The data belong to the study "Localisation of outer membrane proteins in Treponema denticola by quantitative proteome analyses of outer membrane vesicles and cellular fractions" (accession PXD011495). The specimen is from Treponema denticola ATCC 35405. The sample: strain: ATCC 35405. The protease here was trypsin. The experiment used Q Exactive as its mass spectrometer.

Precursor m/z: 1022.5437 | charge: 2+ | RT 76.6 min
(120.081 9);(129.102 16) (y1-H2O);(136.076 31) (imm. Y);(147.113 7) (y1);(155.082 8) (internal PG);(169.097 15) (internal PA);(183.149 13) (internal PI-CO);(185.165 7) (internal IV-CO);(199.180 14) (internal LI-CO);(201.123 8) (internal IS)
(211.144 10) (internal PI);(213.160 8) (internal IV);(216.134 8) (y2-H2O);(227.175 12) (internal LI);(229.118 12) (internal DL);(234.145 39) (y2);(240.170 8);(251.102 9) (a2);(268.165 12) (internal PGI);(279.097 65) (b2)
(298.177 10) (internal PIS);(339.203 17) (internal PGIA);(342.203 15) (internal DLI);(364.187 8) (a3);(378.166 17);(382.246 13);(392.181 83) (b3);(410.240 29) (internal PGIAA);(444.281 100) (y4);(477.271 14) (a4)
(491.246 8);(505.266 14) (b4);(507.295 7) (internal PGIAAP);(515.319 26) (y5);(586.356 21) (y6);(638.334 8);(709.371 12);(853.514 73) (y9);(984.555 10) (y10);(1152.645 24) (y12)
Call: YDLIVSSNPAMPGIAAPISK
Probability correct: 0.99
Chemical formula: C92H150N22O28S; Theoretical neutral mass: 2043.0711 Da; Precursor error: +0.9 ppm; Intensity explained: 91%; Cleavages seen: 11 of 19; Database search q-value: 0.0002; Neutral mass: 2043.073 Da